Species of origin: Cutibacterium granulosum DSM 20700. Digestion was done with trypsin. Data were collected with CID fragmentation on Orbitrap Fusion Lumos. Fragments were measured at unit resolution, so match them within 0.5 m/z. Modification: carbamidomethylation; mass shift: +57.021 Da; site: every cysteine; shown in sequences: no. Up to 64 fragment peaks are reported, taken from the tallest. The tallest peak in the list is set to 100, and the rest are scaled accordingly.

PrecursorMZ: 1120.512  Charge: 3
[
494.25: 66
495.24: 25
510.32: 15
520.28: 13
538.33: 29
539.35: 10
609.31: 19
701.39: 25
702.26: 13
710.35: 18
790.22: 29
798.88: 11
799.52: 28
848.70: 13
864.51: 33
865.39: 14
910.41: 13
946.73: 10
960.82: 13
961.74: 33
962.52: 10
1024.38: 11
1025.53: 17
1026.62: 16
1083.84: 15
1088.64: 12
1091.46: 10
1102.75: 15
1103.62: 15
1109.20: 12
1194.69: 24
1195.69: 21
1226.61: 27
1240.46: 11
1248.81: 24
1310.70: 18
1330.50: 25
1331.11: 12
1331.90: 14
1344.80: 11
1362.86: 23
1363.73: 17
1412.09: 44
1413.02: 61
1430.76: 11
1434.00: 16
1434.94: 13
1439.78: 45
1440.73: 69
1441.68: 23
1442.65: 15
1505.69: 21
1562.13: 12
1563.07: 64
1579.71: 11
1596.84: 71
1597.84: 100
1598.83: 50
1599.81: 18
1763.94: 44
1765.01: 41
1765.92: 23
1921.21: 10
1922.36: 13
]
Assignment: VHDSVYYCVANMPGAVPHTSTYSLTN[Deamidated]STMR 95%
Modified residues: deamidation on N26
Formula: C144H219N39O48S3
Matched intensity: 48%
Cleavages seen: 14 of 29
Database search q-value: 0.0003
Taxon: Cutibacterium granulosum
Measured neutral mass: 3358.514 Da
Residues the ladder does not order: V1-H2, D3-V5, V9-A10, N11-M12, P13-A15, P17-H18, T19-Y22, S23-L24, S27-R30
Fragment matches: 1596.84 [y14]; 494.25 [y4]; 1439.78 [b12]; 1763.94 [b16]; 1412.09 [y25^2]; 1765.01 [b16 iso1]; 864.51 [b7]; 538.33 [b5]; 495.24 [y4 iso1]; 1330.50 [y24^2]; 701.39 [b6]; 1194.69 [b10]; 1248.81 [y23^2]; 1362.86 [y12]; 1195.69 [b10 iso1]; 609.31 [y5]; 710.35 [y6]; 1363.73 [y12 iso1]; 1434.00 [b26^2]; 1083.84 [y20^2]; 865.39 [b7 iso1]; 520.28 [b5-H2O]; 910.41 [y8]; 848.70 [y15^2]; 702.26 [b6 iso1]; 1562.13 [y28^2]; 1024.38 [b8]; 1344.80 [y12-H2O]; 798.88 [y14^2]; 539.35 [b5 iso1]